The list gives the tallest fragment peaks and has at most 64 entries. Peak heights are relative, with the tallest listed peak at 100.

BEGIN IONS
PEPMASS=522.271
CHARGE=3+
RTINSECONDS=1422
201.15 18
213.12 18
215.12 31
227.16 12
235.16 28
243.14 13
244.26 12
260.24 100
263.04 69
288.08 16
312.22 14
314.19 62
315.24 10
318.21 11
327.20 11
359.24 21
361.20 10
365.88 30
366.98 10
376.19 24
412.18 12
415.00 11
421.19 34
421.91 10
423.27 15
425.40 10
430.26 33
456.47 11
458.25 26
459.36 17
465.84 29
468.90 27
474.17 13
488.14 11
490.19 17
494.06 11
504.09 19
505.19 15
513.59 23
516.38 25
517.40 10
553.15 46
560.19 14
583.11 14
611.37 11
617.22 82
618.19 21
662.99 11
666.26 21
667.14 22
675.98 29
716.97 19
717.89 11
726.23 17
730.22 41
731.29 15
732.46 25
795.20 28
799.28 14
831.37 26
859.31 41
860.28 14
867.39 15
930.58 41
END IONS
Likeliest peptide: LTGELDHHTAETLK (firm)
Theoretical neutral mass: 1563.7893 Da; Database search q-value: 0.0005; Protein's organism: Bacillus subtilis; Observed mass: 1563.791 Da
Interpreted peaks: y2 260.24, b2 215.12, y12++ 675.98, y8++ 468.90, parent-H2O+++ 516.38, y4 490.19, y7 799.28, y10++ 583.11, y2-NH3 243.14, b6-H2O 611.37, y3 361.20

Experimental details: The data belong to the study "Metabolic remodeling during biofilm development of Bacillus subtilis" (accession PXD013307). The analysed material came from Bacillus subtilis subsp. subtilis NCIB 3610 = ATCC 6051 = DSM 10. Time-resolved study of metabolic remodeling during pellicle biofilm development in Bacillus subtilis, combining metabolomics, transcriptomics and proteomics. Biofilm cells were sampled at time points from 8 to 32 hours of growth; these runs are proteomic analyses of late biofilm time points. Digestion enzyme: trypsin. Fragmented using HCD. Expect fragment mass errors of up to 0.5 m/z.